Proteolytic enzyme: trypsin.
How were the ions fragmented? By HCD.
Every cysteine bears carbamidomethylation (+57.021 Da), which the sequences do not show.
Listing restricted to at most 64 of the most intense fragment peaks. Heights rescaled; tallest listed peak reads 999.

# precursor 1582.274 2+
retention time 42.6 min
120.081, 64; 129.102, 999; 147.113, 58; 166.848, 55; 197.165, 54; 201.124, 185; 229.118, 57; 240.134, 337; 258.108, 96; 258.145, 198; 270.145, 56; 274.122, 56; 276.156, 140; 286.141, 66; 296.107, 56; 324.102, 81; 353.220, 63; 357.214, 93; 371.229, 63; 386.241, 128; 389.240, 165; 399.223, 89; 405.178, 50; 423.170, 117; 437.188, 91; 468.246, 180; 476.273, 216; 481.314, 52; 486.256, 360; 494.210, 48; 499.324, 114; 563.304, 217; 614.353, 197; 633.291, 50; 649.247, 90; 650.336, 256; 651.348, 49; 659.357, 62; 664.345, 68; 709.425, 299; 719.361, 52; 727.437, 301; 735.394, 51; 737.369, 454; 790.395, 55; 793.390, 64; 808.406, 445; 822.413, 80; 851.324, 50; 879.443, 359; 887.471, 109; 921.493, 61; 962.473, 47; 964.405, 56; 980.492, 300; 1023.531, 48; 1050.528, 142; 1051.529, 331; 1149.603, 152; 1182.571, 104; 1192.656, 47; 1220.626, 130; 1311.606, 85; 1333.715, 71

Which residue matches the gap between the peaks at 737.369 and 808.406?
gap=71.037; residue=alanine (A); residue mass=71.037

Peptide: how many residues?
Length: 28 residues.

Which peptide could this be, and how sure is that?
  DIKEKLCYVALDFEQEMATAASSSSLEK (0.99)

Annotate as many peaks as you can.
imm F (120.081), y_1-H2O (129.102), y_1 (147.113), a_2 (201.124), b_2 (229.118), int. EQ (258.108), y_2-H2O (258.145), int. LC (274.122), y_2 (276.156), int. CY-CO (296.107), int. CY (324.102), b_3 (357.214), y_3-H2O (371.229), int. KEK (386.241), y_3 (389.240), int. VALD (399.223), int. FEQ (405.178), int. CYV (423.170), int. LCY (437.188), b_4-H2O (468.246), y_4 (476.273), b_4 (486.256), int. CYVA (494.210), int. IKEK (499.324), y_5 (563.304), b_5 (614.353), y_6 (650.336), b_6-H2O (709.425), y_7-H2O (719.361), b_6 (727.437), y_7 (737.369), y_8-H2O (790.395), y_8 (808.406), y_9 (879.443), b_7 (887.471), y_10-H2O (962.473), y_10 (980.492), b_8 (1050.528), y_11 (1051.529), b_9 (1149.603), y_12 (1182.571), b_10 (1220.626), y_13 (1311.606), b_11 (1333.715)

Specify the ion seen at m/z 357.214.
m/z 357.214, ion b_3, the first 3 residues (DIK), charge 1+.